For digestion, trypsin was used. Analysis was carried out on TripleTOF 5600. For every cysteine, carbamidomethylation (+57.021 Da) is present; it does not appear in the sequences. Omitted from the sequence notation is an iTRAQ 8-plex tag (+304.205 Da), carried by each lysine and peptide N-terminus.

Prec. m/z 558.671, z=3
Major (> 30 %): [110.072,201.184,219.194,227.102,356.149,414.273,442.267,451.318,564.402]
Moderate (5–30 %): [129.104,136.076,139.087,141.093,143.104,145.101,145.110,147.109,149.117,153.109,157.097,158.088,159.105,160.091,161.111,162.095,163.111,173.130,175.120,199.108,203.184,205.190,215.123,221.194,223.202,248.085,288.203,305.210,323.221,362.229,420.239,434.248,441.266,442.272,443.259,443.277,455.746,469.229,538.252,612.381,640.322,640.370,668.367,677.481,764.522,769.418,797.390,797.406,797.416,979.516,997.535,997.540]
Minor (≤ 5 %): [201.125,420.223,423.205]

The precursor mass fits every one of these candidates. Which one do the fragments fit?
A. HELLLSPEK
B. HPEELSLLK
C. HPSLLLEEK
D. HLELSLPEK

Option B. The b and y ions that match come to 2 for A, 9 for B, 2 for C and 2 for D.

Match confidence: 99%
Ions assigned: 451.32 -> y1, 414.27 -> a1, 110.07 -> immonium H, 564.40 -> y2, 305.21 -> cleaved tag, 668.37 -> b3, 979.52 -> b6-H2O, 797.41 -> b4, 677.48 -> y3, 640.37 -> a3, 764.52 -> y4, 442.27 -> b1, 469.23 -> int(PEEL), 769.42 -> a4, 997.54 -> b6, 455.75 -> b5++